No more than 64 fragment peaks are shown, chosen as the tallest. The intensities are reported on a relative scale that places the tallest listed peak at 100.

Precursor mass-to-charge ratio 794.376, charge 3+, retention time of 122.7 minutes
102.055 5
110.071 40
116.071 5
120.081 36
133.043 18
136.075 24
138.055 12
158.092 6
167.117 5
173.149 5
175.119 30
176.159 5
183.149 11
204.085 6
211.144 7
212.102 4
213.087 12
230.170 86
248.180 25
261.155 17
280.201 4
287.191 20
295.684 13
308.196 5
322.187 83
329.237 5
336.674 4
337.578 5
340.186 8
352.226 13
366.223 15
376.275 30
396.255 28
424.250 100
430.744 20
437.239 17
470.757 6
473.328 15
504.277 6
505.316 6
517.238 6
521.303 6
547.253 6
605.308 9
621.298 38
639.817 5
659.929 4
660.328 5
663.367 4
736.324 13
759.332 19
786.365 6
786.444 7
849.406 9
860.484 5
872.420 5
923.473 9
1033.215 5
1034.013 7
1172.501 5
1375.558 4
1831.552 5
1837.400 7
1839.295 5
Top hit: [+229.1629]-GHPPLEFSDC[+57.0215]YLDSPDFR
Posterior probability: 0.99
Protein match: Oligophrenin-1 (Ophn1, Q99J31) | Organism: Mus musculus
Peaks accounted for: 175.12 (y1), 322.19 (y2), 621.30 (y5), 736.32 (y6), 849.41 (y7), 1172.50 (y9), 287.19 (b1), 424.25 (b2), 521.30 (b3), 261.16 (b3^2), 366.22 (b5^2), 860.48 (b6), 430.74 (b6^2), 504.28 (b7^2), 605.31 (b9^2), 158.09 (y1-NH3), 517.24 (y4-NH3), 396.26 (a2), 183.15 (int(PL-CO)), 211.14 (int(PL)), 213.09 (int(PD)), 308.20 (int(PPL)), 340.19 (int(PLE)), 437.24 (int(PPLE)), 102.06 (immonium E), 110.07 (immonium H), 120.08 (immonium F), 133.04 (immonium C(cam)), 136.08 (immonium Y), 230.17 (cleaved tag)

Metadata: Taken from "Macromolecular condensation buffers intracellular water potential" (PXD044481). organism=Mus musculus. The protease here was trypsin. Which instrument and fragmentation? Q Exactive and HCD.